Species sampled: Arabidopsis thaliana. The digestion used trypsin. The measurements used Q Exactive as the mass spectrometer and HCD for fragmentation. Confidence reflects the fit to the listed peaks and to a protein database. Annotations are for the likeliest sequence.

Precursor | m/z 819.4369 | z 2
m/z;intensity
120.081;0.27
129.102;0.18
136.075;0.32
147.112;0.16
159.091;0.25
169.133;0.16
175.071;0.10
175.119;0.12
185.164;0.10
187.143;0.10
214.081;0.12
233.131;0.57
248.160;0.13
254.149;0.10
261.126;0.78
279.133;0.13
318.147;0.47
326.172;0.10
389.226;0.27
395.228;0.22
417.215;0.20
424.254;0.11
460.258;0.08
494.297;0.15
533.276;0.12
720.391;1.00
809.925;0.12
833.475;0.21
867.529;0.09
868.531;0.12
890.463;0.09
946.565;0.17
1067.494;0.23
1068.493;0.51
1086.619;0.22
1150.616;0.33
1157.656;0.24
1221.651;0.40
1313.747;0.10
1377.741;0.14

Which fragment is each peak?
- 147.112: y1 +K
- 248.160: y2 +T
- 395.228: y3 +F
- 494.297: y4 +V
- 720.391: y6 +PE
- 833.475: y7 +L
- 946.565: y8 +L
- 1150.616: y10 +GM(ox)
- 1221.651: y11 +A
- 1377.741: y13 +GV
- 261.126: b2 +M(ox)L
- 318.147: b3 +G
- 417.215: b4 +V
- 129.102: y1-H2O
- 1086.619: y10-CH4SO
- 1157.656: y11-CH4SO
- 1313.747: y13-CH4SO
- 254.149: b3-CH4SO
- 424.254: b5-CH4SO
- 233.131: a2
- 326.172: int PEV
- 120.081: imm(F)

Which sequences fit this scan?
M(ox)LGVAGM(ox)LLPEVFTK (secure)